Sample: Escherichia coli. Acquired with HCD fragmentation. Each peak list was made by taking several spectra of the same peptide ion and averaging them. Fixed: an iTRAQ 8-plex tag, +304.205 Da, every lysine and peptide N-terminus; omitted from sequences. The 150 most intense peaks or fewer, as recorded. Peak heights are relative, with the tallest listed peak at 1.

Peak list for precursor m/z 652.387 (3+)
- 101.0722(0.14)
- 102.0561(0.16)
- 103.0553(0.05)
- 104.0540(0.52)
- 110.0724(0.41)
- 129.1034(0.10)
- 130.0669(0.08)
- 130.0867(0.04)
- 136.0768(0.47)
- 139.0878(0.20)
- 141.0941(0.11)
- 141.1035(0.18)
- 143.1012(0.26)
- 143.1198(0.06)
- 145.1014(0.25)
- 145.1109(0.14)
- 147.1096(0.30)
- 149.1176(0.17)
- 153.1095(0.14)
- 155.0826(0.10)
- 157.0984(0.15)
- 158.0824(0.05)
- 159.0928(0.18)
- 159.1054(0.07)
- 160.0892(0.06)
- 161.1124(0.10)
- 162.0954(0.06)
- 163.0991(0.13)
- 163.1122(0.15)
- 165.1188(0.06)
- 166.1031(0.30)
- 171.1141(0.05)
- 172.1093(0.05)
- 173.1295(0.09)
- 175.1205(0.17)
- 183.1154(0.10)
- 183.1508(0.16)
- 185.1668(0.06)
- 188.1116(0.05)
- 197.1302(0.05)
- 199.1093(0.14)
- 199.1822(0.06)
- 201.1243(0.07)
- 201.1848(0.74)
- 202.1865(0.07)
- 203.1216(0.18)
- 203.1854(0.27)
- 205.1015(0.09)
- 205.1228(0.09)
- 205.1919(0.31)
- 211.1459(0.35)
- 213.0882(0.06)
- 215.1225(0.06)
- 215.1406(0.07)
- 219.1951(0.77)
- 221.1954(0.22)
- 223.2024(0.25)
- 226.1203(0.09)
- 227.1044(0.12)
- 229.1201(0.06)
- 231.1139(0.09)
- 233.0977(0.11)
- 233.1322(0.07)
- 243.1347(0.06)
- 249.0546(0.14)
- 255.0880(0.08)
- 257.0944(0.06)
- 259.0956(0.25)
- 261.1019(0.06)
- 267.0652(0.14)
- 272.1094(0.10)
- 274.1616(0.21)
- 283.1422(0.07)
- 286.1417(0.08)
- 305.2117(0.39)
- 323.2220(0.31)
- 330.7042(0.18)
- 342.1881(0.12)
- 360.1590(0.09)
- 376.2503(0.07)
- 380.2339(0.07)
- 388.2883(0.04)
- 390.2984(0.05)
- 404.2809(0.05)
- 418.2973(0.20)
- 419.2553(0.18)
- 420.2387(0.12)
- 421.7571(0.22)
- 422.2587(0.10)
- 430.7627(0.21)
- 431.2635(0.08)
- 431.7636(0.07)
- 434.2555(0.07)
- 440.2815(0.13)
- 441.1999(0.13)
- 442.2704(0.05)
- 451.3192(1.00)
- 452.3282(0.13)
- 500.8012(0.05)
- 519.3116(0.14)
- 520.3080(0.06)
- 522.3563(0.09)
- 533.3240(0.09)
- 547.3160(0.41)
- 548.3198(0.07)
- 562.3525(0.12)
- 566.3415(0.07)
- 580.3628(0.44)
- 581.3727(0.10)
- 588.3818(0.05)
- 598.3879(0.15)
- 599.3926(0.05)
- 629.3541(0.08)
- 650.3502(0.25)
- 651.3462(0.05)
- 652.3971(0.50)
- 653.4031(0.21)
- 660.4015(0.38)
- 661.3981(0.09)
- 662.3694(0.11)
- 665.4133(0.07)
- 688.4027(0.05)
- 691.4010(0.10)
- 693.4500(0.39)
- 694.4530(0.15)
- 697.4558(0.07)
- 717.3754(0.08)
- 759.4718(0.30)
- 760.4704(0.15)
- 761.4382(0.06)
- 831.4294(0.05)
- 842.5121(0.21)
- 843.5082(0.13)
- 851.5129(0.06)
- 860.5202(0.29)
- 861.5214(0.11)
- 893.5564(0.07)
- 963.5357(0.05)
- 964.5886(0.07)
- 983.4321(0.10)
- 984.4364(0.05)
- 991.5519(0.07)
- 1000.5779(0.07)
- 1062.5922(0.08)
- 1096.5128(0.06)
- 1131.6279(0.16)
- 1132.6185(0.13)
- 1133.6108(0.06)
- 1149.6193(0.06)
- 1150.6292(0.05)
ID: NQLVTMASIIEK (secure)
Modifications: only the fixed ones
Formula: C72[13C]14H151N21[15N]2O25S
Theoretical neutral mass: 1954.1383 Da
Bond coverage: 11 of 11
From protein: Endolytic murein transglycosylase (mltG, P28306)
Protein positions: 206-217
Organism: Escherichia coli
Order not shown by the fragments: none
Explained peaks: 101.07 immonium Q | 102.06 immonium E | 104.05 immonium M | 305.21 cleaved tag | 419.26 b1 | 442.27 internal QLVT | 451.32 y1 | 452.33 y1 isotope | 519.31 a2 | 520.31 a2 isotope | 547.32 b2 | 548.32 b2 isotope | 562.35 y2-H2O | 580.36 y2 | 581.37 y2 isotope | 652.40 precursor+++ | 660.40 b3 | 661.40 b3 isotope | 693.45 y3 | 694.45 y3 isotope | 759.47 b4 | 760.47 b4 isotope | 842.51 b5-H2O | 843.51 b5-H2O isotope | 860.52 b5 | 861.52 b5 isotope | 893.56 y5 | 964.59 y6 | 991.55 b6 | 1062.59 b7 | 1131.63 b8-H2O | 1132.62 b8-H2O isotope | 1133.61 b8-H2O 2nd isotope | 1149.62 b8 | 1150.63 b8 isotope